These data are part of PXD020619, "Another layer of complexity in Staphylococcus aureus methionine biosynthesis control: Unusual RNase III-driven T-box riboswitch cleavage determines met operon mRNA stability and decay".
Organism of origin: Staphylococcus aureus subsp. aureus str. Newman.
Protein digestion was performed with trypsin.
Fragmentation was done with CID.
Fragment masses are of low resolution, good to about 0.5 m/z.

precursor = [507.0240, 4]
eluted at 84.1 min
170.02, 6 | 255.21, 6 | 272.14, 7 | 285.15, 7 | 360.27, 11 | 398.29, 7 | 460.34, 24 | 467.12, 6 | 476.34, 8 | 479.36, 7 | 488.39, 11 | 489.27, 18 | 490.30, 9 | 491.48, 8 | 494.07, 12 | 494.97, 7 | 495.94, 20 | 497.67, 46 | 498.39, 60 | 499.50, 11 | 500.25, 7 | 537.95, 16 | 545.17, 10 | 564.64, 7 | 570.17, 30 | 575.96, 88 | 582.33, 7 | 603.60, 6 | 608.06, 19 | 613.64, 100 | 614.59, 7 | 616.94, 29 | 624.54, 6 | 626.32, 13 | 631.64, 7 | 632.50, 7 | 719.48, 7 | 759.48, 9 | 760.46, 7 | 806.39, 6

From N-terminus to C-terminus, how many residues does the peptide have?
18 residues.

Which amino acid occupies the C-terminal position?
Lysine, i.e. K.

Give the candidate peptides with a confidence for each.
WLNDGAK(+8.01)PTDTVHNILSK(+8.01)
Match confidence: firm, 99%

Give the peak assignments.
| m/z | ion |
|---|---|
| 582.33 | y_5 |
| 719.48 | y_6 |
| 360.27 | y_6²⁺ |
| 460.34 | y_8²⁺ |
| 616.94 | y_11²⁺ |
| 806.39 | y_15²⁺ |
| 575.96 | y_16³⁺ |
| 613.64 | y_17³⁺ |
| 272.14 | a_2 |
| 545.17 | b_10-H2O²⁺ or b_10-NH3²⁺ |

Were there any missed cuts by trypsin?
Zero missed sites.

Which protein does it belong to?
Small ribosomal subunit protein bS16 (rpsP, A6QGD8), residues 60 to 77.